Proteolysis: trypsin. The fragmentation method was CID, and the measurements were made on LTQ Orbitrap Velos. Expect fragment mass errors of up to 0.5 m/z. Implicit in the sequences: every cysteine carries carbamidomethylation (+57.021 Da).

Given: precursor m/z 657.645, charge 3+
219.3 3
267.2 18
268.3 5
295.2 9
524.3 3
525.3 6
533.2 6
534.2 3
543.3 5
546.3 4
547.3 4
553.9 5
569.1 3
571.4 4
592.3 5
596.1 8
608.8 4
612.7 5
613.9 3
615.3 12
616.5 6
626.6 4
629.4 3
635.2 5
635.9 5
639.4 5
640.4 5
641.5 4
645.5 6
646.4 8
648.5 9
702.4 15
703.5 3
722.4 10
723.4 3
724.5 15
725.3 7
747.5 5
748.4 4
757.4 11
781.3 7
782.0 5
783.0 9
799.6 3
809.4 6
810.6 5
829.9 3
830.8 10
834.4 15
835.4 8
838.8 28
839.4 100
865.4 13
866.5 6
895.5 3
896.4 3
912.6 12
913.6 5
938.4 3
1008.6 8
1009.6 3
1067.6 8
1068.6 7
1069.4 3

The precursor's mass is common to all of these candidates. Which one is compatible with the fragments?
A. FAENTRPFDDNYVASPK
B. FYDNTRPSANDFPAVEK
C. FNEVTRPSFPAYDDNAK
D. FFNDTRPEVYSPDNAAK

D, sequence FFNDTRPEVYSPDNAAK. b and y ion matches: 4 for A, 4 for B, 4 for C and 14 for D.

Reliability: very strong, 99%
Interpreted peaks: a2+ at 267.2, b2+ at 295.2, b4+ at 524.3, y6+ at 615.3, y7+ at 702.4, y7+ isotope at 703.5, y13++ at 724.5, b6+ at 781.3, y14++ at 782.0, y15++ at 838.8, y8+ at 865.4, y8+ isotope at 866.5, y16++ at 912.6